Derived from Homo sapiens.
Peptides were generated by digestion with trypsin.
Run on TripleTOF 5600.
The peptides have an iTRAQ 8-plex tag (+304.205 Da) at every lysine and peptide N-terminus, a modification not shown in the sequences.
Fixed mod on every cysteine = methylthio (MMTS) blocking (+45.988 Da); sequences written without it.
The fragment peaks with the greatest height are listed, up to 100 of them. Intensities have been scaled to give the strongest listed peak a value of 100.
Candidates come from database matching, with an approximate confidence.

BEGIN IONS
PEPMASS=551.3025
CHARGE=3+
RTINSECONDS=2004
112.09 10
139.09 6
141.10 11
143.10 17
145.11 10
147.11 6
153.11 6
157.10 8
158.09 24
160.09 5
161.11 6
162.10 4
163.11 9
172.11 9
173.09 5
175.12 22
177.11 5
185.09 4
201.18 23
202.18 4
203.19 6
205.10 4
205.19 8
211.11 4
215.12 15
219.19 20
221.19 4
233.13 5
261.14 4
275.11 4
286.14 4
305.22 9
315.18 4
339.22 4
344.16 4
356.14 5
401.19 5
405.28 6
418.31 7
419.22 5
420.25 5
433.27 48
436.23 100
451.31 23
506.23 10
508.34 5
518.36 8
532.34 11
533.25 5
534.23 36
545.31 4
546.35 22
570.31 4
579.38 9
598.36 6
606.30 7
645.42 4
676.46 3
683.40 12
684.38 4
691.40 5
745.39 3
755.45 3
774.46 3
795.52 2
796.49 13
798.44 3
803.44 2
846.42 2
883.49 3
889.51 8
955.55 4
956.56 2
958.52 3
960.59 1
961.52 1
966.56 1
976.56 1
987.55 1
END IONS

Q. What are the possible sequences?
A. QIPYTM[Oxidation]M[Oxidation]K
Certainty: 99%
Lower-ranked matches: nothing close

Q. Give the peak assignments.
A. 433.27 b(1), 451.31 y(1), 546.35 b(2), 518.36 a(2), 889.51 b(5)-H2O, 405.28 a(1), 598.36 y(2), 545.31 precursor-H2O^3+, 745.39 y(3), 846.42 y(4)